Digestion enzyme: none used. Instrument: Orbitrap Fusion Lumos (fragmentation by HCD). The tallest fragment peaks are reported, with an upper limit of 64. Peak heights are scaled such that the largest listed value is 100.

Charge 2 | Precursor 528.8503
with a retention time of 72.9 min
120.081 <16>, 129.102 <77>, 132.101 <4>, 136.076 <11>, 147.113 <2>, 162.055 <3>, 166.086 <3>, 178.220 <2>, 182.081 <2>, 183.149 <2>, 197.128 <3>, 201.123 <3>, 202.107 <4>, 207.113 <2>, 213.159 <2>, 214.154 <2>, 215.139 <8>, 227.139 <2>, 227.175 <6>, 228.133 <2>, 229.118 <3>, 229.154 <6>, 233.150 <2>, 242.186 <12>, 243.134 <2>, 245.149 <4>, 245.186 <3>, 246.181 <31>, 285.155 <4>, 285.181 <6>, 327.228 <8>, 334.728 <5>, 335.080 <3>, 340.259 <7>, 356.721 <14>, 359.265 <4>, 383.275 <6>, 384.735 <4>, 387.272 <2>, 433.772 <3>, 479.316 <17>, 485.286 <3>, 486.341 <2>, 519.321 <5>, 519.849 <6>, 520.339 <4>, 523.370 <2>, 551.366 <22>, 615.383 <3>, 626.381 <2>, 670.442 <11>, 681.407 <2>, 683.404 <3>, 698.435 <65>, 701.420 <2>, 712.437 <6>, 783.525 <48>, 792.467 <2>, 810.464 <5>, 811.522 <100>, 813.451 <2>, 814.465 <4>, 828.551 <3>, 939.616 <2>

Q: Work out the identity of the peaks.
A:
246.18,y2 +KV
359.27,y3 +L
383.28,b3 +RLL
551.37,b5 +PA
698.44,b6 +F
811.52,b7 +L
939.62,b8 +K
229.15,y2-NH3
681.41,b6-NH3
523.37,a5
670.44,a6
783.53,a7
519.85,prec-H2O++
520.34,prec-NH3++
227.18,internal LL
242.19,internal LK
120.08,immonium F

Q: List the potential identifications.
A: RLLPAFLKV
Estimated confidence: 98%

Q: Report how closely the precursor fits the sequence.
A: The calculated m/z comes out at 528.8500, for an error of +0.5 ppm.